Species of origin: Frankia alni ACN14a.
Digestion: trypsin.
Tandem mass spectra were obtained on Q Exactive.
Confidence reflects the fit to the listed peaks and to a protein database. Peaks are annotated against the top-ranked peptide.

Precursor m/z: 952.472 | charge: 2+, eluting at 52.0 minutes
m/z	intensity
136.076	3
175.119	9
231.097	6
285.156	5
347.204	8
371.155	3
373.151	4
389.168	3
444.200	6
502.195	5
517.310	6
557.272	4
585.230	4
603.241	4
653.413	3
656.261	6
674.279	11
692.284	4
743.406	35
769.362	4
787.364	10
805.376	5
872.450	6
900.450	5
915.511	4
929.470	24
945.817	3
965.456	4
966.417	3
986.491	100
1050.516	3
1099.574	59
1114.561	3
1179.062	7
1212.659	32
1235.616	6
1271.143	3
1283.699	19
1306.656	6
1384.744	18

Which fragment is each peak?
175.119 y(1) | 347.204 y(3) | 517.310 y(5) | 743.406 y(7) | 872.450 y(8) | 929.470 y(9) | 986.491 y(10) | 1099.574 y(11) | 1212.659 y(12) | 1283.699 y(13) | 1384.744 y(14) | 231.097 b(2) | 389.168 b(4) | 805.376 b(8) | 371.155 b(4)-H2O | 502.195 b(5)-H2O | 603.241 b(6)-H2O | 674.279 b(7)-H2O | 787.364 b(8)-H2O | 900.450 b(9)-H2O

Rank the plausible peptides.
TETGMTALLGGEPEAVTAR
P(correct): 99%

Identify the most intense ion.
m/z 986.491: y(10), the last 10 residues (GGEPEAVTAR), charge 1+.

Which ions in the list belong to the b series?
b2, b4 and b8.

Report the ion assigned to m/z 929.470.
The peak at m/z 929.470 is y(9): the last 9 residues (GEPEAVTAR), charge 1+.